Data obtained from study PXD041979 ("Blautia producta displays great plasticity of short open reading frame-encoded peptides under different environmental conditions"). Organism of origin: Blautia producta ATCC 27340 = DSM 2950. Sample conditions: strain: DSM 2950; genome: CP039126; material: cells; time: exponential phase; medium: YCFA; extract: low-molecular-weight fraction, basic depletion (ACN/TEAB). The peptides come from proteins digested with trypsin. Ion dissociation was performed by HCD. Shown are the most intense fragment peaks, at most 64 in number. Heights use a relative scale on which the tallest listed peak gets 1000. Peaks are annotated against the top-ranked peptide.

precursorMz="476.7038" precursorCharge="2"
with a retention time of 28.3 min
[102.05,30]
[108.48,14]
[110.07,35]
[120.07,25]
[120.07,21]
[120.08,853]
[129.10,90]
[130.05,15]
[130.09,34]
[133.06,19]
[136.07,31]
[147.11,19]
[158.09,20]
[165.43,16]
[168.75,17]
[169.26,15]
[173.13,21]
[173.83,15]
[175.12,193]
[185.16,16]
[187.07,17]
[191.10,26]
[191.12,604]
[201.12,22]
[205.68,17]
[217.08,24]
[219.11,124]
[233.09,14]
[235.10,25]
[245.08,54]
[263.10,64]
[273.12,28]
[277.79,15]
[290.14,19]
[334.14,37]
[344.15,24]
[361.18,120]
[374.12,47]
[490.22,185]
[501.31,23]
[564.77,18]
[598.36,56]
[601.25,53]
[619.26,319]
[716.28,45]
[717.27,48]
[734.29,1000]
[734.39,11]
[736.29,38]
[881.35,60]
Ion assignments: 102.05 = imm. E, 120.08 = imm. F, 158.09 = y1-NH3, 175.12 = y1, 187.07 = int(AD), 191.12 = a2, 217.08 = int(DE-CO), 219.11 = b2, 235.10 = int(FD-CO), 245.08 = int(DE), 263.10 = int(FD), 273.12 = y2-NH3, 290.14 = y2, 334.14 = b3, 344.15 = y3-NH3, 361.18 = y3, 374.12 = int(DEE), 490.22 = y4, 601.25 = y5-H2O, 619.26 = y5, 716.28 = y6-H2O, 734.29 = y6, 881.35 = y7
Proposed sequence: AFDEEADR (secure, 99%)
Modified residues: none
Calculated monoisotopic mass: 951.3934 Da
Precursor mass error: -0.4 ppm
Source protein: ATPase (GXM18_13045, A0ABX6J8B6)
Residues: 39-46
Protein's organism: Blautia producta
Measured neutral mass: 951.393 Da